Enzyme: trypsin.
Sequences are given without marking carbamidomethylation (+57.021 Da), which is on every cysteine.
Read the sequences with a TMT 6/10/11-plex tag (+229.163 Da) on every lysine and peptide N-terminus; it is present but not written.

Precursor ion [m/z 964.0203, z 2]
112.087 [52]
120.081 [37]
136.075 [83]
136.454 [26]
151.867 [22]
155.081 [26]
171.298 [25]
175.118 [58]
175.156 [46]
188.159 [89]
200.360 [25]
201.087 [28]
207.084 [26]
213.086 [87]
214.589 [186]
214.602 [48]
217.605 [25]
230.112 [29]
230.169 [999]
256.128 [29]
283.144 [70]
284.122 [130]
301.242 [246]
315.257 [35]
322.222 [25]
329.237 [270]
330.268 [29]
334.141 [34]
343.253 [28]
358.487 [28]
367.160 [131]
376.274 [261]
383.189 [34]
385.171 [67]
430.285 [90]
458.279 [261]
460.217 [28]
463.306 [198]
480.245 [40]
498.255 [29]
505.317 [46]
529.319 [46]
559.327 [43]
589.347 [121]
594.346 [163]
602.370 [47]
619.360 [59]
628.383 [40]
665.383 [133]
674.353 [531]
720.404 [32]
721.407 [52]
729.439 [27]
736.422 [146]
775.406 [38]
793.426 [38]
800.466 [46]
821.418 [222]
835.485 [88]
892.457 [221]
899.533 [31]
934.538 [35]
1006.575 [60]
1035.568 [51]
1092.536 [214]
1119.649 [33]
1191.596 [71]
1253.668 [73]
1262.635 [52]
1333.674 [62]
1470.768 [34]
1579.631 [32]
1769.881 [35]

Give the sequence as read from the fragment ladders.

The 2+ precursor ion, m/z 964.0203, has neutral mass 1926.026 Da.

The y ladder begins at 19.018 (water plus a proton) and is read from the C-terminus:
y1 376.274: +357.256 = K(+229.16)
y2 463.306: +87.032 = S
y3 594.346: +131.040 = M
y4 665.383: +71.037 = A
y5 736.422: +71.039 = A
y6 835.485: +99.063 = V
y8 1035.568: +200.083 = a gap that fits A + E (order open)
y10 1253.668: +218.100 = a gap that fits A + F (order open)
From the last y ion to the intact peptide (MH+): 673.37 = a stretch of undetermined residues

b series, N-terminal end first, starting from the mass of a proton (1.007):
b1 329.237: +328.230 = V with the terminal +229.16
b2 458.279: +129.042 = E
b3 559.327: +101.048 = T
b4 674.353: +115.026 = D
b5 821.418: +147.065 = F
b6 892.457: +71.039 = A
b8 1092.536: +200.079 = a gap that fits A + E (order open)
b9 1191.596: +99.060 = V
b10 1262.635: +71.039 = A
b11 1333.674: +71.039 = A
Interval from the last b ion to the full peptide (MH+ less H2O): 575.35 = a stretch of undetermined residues

Combined: VETDFA[200.079 Da]VAAMSK. These steps give only the mass of each gap.

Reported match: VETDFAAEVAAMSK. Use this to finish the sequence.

- AE: calculated 200.080, observed 200.079
The peptide's calculated mass is 1926.017 Da.

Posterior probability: 0.99
Peak labels: 120.081 imm. F, 201.087 int(AE), 230.169 whole tag, 301.242 a1, 329.237 b1, 334.141 int(DFA), 376.274 y1, 430.285 a2, 458.279 b2, 463.306 y2, 559.327 b3, 594.346 y3, 665.383 y4, 674.353 b4, 736.422 y5, 793.426 a5, 821.418 b5, 835.485 y6, 892.457 b6, 1035.568 y8, 1092.536 b8, 1191.596 b9, 1253.668 y10, 1262.635 b10, 1333.674 b11